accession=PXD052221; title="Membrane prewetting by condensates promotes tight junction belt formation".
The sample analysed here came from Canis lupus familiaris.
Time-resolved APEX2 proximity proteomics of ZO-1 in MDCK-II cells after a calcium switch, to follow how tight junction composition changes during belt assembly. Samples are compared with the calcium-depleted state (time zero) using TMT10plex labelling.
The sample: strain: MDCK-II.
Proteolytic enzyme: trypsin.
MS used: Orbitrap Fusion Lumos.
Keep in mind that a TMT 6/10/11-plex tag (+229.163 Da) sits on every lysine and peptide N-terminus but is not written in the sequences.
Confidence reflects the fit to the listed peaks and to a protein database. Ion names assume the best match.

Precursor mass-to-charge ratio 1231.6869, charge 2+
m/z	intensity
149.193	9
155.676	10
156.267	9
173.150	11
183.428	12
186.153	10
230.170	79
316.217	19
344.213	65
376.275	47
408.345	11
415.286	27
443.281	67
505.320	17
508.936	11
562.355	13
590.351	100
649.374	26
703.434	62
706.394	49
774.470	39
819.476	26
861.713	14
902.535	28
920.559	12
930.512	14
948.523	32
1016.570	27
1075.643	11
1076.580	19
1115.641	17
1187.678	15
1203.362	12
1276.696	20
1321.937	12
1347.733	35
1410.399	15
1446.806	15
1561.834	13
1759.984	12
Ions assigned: 376.275 = y(1); 505.320 = y(2); 649.374 = y(4); 706.394 = y(5); 819.476 = y(6); 948.523 = y(7); 1076.580 = y(8); 1276.696 = y(10); 1347.733 = y(11); 1446.806 = y(12); 344.213 = b(1); 443.281 = b(2); 590.351 = b(3); 703.434 = b(4); 774.470 = b(5); 902.535 = b(6); 1016.570 = b(7); 1115.641 = b(8); 930.512 = y(7)-H2O; 316.217 = a(1); 415.286 = a(2); 562.355 = a(3); 230.170 = cleaved tag
Assignment: NVFIAQNVASLQELGGSEK
Estimated probability: 99%
Formula: C103[13C]8H182N26[15N]2O34
Theoretical neutral mass: 2461.3582 Da
Backbone bonds with an ion: 16 of 18